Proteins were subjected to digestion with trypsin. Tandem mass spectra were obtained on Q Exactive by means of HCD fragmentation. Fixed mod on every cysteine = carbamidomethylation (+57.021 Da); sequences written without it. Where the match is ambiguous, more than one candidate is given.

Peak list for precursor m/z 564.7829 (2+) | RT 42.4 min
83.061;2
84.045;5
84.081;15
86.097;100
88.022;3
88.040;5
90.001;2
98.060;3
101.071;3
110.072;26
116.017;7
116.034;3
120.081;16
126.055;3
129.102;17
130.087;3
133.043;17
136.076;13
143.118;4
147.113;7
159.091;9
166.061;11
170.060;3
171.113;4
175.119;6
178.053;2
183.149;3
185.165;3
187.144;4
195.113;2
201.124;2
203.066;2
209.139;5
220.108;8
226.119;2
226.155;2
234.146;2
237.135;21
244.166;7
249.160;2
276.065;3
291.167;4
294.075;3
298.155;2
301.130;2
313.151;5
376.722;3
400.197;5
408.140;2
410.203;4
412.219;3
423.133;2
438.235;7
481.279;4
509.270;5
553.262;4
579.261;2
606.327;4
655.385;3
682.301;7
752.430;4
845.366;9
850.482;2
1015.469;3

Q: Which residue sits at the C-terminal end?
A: Lysine, i.e. K.

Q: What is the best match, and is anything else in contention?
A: LGIYEDFGSK
Probability correct: 0.99
Other candidates: none in contention

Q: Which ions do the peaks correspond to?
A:
m/z 86.097: Imm-L/I
m/z 129.102: y1-H2O
m/z 120.081: Imm-F
m/z 84.081: Imm-K-NH3
m/z 136.076: Imm-Y
m/z 845.366: y7
m/z 682.301: y6
m/z 438.235: y4
m/z 147.113: y1
m/z 84.045: Imm-E-H2O
m/z 88.040: Imm-D
m/z 553.262: y5
m/z 171.113: b2
m/z 291.167: y3
m/z 143.118: a2
m/z 1015.469: y9
m/z 130.087: y1-NH3
m/z 234.146: y2
m/z 408.140: internal YED

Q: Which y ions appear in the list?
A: y1, y2, y3, y4, y5, y6, y7 and y9.

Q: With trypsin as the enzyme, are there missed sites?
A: No missed sites.

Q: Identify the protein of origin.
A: Alpha-galactosidase (RRG08_010046, A0AAE1EBF7), residues 147 to 156.

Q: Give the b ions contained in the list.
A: b2.